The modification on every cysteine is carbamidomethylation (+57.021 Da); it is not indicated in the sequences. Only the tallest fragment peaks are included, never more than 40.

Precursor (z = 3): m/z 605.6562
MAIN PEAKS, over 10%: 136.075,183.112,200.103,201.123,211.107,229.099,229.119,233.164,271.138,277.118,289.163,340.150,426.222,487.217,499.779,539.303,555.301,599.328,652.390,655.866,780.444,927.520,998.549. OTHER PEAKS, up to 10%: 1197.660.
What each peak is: 289.163: y3 +GGR, 426.222: y4 +H, 539.303: y5 +I, 652.390: y6 +L, 780.444: y7 +Q, 927.520: y8 +F, 998.549: y9 +A, 499.779: y9²⁺, 1197.660: y11 +AQ, 599.328: y11²⁺, 655.866: y12²⁺ +I, 229.119: b2 +EV, 555.301: y10-NH3²⁺, 211.107: b2-H2O, 340.150: b3-H2O, 487.217: b4-H2O, 201.123: a2, 200.103: internal AQ, 271.138: internal AQA, 277.118: internal EF
Call: EVEFIAQAFQLIHGGR (very high)
Mods: none
Formula: C83H127N23O23
Calculated mass: 1813.9475 Da
Precursor mass error: -0.4 ppm
Explained intensity: 87%
Backbone bonds with an ion: 10 of 15
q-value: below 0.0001
Source protein: Bifunctional glutamine synthetase adenylyltransferase/adenylyl-removing enzyme (glnE, Q88QZ4)
Residues: 342-357
Precursor neutral mass: 1813.947 Da
Order not shown by the fragments: E1-V2, E3-F4, A6-Q7, G14-R16

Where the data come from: The sample was taken from Pseudomonas putida KT2440. Experimental condition: strain: PaW85 (KT2440 isogenic); material: whole cells; genotype: wild type; medium: M9 glucose + casamino acids; time: mid-log phase. For digestion, trypsin was used. Instrument = LTQ Orbitrap XL.